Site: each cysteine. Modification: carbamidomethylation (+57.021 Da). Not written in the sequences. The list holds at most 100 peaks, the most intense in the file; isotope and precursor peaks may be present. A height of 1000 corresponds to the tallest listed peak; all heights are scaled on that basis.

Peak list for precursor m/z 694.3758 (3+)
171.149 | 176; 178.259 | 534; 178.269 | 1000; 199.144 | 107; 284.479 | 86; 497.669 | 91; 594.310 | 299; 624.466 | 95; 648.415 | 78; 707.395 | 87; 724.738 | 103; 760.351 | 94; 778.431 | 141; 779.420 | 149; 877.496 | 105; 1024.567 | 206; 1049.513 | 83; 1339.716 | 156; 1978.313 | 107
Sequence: VVDPLAFTDVFVALGPQHR 0.90
Formula: C97H149N25O26
Intensity explained: 34%
Bonds covered: 7 of 18
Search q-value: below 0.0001
Protein: Hyaluronan and proteoglycan link protein 4 (HAPLN4, A0A0A0MVD5)
Position in protein: 89-107
Observed mass: 2080.106 Da
Order not fixed by the main ion series: D3-F7, T8-V10, G15-R19
Ion assignments:
- a2, 171.149
- b2, 199.144
- y5, 594.310
- y6, 707.395
- y7, 778.431
- y8, 877.496
- y9, 1024.567
- y12, 1339.716

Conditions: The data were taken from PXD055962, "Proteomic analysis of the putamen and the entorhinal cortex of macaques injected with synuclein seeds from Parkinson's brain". Conditions of this sample: organism: Papio (baboon). The peptides result from digestion with trypsin. Peptides were fragmented with HCD and the spectra were recorded on Orbitrap Fusion Lumos.